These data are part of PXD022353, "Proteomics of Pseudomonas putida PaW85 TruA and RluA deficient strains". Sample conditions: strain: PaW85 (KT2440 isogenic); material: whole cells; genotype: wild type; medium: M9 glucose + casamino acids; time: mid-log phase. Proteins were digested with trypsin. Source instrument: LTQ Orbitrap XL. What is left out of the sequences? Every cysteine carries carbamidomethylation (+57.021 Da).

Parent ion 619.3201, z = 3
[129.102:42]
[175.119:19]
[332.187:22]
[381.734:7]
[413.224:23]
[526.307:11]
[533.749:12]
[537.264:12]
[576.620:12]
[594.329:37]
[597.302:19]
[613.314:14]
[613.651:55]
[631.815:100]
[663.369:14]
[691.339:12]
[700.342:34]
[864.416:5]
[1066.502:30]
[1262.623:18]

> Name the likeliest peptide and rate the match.
KTQVHPVSSNDHIHTR, 0.99

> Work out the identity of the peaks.
175.119 → y_1
413.224 → y_3
526.307 → y_4
663.369 → y_5
332.187 → y_5²⁺
1066.502 → y_9
533.749 → y_9²⁺
1262.623 → y_11
631.815 → y_11²⁺
700.342 → y_12²⁺
576.620 → y_15³⁺
594.329 → b_5
597.302 → b_11²⁺
691.339 → y_12-H2O²⁺
613.314 → parent-H2O³⁺
613.651 → parent-NH3³⁺